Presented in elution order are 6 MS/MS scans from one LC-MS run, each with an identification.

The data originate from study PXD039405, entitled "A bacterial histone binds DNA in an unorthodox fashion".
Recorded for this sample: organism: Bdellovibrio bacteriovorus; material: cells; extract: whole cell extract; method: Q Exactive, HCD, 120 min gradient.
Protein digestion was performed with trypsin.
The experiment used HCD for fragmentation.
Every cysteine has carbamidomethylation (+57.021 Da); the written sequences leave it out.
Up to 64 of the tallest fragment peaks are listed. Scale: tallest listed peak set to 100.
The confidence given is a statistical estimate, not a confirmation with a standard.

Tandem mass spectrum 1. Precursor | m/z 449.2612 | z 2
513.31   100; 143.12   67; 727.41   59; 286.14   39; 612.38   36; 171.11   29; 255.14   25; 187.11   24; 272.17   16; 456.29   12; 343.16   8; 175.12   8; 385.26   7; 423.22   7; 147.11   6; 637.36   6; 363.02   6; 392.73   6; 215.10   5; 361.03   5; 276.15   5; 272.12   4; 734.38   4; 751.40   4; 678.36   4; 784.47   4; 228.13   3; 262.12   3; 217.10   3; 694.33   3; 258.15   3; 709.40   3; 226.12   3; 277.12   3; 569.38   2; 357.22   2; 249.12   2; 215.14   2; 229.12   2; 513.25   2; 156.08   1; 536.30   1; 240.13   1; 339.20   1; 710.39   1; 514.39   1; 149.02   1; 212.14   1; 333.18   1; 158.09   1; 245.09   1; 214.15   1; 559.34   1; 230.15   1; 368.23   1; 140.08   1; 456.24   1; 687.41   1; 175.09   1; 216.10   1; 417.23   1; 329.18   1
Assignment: GIDVGAIPR
Confidence in the match: 99%
Matched peaks:
143.12  a2
158.09  y1-NH3
171.11  b2
175.12  y1
187.11  DV-CO internal
215.10  DV internal
228.13  VGA internal
229.12  ID internal
255.14  y2-NH3
258.15  a3
272.12  DVG internal
272.17  y2
286.14  b3
339.20  GAIP internal
343.16  DVGA internal
368.23  y3-NH3
385.26  y3
456.29  y4
513.31  y5
612.38  y6
709.40  y7-H2O
727.41  y7

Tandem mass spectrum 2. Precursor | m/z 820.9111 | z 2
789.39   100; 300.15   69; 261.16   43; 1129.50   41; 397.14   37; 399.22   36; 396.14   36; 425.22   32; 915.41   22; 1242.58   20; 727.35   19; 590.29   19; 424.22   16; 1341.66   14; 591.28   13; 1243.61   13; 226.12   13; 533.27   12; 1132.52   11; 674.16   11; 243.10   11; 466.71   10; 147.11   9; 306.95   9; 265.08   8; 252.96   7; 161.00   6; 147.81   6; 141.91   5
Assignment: DAIVIDVGMHGSGQGGK
Confidence in the match: 99%
Matched peaks:
147.11  y1
261.16  y3
300.15  b3
399.22  b4
533.27  y6
590.29  y7
727.35  y8
915.41  y10
1129.50  y12
1242.58  y13
1341.66  y14

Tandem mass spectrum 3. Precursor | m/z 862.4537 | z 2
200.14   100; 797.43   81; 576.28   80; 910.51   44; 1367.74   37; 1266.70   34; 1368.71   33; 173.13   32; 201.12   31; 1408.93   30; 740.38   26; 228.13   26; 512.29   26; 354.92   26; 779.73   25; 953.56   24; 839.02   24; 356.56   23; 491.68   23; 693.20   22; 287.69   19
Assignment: NIETDQILSQAHNLK
Confidence in the match: 90%
Matched peaks:
173.13  LS-CO internal
200.14  a2
201.12  LS internal
228.13  b2
740.38  y13-NH3++
797.43  y7
910.51  y8
1367.74  y12

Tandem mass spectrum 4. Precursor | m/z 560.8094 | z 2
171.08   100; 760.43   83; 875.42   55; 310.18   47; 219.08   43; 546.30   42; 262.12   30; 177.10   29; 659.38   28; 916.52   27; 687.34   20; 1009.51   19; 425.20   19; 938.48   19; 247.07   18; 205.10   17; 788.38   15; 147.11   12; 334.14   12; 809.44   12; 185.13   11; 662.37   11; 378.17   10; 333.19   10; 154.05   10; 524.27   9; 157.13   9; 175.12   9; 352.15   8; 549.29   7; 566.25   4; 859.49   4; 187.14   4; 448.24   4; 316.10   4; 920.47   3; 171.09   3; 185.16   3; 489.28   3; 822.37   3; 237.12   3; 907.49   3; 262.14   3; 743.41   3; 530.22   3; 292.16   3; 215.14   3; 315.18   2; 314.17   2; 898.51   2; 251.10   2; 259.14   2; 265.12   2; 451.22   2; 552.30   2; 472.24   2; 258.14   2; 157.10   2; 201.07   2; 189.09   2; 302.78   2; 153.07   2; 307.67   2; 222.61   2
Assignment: GFGVTLGNSLR
Confidence in the match: 99%
Matched peaks:
175.12  y1
177.10  a2
205.10  b2
258.14  GVT internal
262.12  b3
489.28  y4
546.30  y5
552.30  precursor-NH3++
659.38  y6
743.41  y7-NH3
760.43  y7
898.51  y9-H2O
916.52  y9
Probably mixed in: IAEFLTSVDK (2+, m/z 561.81): y1 147.11, b2 185.13, y2 262.14, b3 314.17, y4 448.24, y5 549.29, y6 662.37, y7 809.44, y8 938.48, y9 1009.51

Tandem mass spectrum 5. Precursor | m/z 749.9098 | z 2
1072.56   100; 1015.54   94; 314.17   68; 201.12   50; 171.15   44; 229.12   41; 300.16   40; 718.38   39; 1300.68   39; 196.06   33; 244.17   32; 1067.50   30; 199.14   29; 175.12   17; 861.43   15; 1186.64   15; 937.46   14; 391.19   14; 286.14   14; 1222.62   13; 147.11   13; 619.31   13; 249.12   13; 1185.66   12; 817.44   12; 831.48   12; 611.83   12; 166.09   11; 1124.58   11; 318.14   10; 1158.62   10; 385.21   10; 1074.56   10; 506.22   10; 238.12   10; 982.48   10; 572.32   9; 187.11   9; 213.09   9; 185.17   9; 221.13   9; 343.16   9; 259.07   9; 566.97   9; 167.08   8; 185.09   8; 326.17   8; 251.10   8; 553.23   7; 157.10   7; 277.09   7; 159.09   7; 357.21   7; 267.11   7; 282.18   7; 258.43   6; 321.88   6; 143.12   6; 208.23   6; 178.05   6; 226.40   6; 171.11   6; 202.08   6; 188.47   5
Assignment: VVDLGPTVVLDSER
Confidence in the match: 99%
Matched peaks:
143.12  LG-CO internal
171.11  LG internal
171.15  a2
175.12  y1
199.14  b2
201.12  TV internal
229.12  DL internal
286.14  DLG internal
314.17  b3
385.21  VDLG internal
391.19  y3
506.22  y4
619.31  y5
718.38  y6
817.44  y7
1015.54  y9
1072.56  y10
1300.68  y12

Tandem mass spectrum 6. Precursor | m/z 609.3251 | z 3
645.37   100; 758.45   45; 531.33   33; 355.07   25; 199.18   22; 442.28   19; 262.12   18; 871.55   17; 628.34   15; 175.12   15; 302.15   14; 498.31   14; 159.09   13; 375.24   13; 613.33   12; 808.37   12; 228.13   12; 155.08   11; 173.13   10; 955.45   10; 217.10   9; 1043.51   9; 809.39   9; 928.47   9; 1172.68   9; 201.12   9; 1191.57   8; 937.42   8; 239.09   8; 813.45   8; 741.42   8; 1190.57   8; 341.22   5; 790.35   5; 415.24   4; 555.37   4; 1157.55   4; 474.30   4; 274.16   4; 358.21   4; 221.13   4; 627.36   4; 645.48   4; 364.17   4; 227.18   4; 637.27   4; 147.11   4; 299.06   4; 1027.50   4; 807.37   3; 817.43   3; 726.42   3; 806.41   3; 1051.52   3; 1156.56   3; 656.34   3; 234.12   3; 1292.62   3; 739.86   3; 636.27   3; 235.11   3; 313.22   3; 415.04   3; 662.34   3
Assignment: FNFSGTPGFLINGVSLR
Confidence in the match: 99%
Matched peaks:
155.08  PG internal
173.13  SL-CO internal
175.12  y1
199.18  LI-CO internal
201.12  SL internal
217.10  FS-H2O internal
227.18  LI internal
228.13  IN internal
234.12  a2
235.11  FS internal
262.12  b2
302.15  PGF internal
341.22  LIN internal
358.21  y3-NH3
375.24  y3
415.24  PGFL internal
474.30  y4
531.33  y5
627.36  y6-H2O
628.34  y6-NH3
636.27  b6-H2O
637.27  b6-NH3
645.37  y6
741.42  y7-NH3
758.45  y7
790.35  b8-H2O
808.37  b8
871.55  y8
937.42  b9-H2O
955.45  b9
1172.68  y11